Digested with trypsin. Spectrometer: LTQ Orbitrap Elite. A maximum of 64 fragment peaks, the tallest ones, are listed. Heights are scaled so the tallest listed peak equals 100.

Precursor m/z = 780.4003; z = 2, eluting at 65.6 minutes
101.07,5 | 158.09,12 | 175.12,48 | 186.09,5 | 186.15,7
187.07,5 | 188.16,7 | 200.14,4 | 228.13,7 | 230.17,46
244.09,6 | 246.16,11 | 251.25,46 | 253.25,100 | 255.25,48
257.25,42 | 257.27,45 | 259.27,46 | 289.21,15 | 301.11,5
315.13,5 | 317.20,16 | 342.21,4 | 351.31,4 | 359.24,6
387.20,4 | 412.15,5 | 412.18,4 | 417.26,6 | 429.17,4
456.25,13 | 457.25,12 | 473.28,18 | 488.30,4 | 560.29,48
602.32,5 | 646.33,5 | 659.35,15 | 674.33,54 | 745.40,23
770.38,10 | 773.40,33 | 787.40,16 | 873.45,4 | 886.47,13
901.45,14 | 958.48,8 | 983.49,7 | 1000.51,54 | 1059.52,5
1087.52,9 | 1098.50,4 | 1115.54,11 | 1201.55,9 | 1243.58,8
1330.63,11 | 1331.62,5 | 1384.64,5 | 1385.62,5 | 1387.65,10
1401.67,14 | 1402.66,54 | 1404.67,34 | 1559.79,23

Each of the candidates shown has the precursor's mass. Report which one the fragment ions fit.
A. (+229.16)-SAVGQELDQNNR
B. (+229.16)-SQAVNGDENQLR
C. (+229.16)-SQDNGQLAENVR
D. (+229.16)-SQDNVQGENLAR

Answer: D
Series b and y, matched ions: 3 for A, 6 for B, 8 for C and 18 for D.

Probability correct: 99%
Fragment annotation: 101.07 is imm Q, 158.09 is y1-NH3, 175.12 is y1, 186.09 is internal-QG, 187.07 is internal-GE, 200.14 is internal-VQ-CO, 228.13 is internal-VQ, 230.17 is whole tag, 244.09 is internal-QD, 246.16 is y2, 289.21 is a1, 301.11 is internal-GEN, 315.13 is internal-QGE, 317.20 is b1, 342.21 is y3-NH3, 359.24 is y3, 417.26 is a2, 429.17 is internal-QGEN, 456.25 is y4-NH3, 473.28 is y4, 560.29 is b3, 602.32 is y5, 646.33 is a4, 659.35 is y6, 674.33 is b4, 745.40 is a5, 770.38 is y7-NH3, 773.40 is b5, 787.40 is y7, 873.45 is a6, 886.47 is y8, 901.45 is b6, 958.48 is b7, 983.49 is y9-NH3, 1000.51 is y9, 1059.52 is a8, 1087.52 is b8, 1115.54 is y10, 1201.55 is b9, 1559.79 is precursor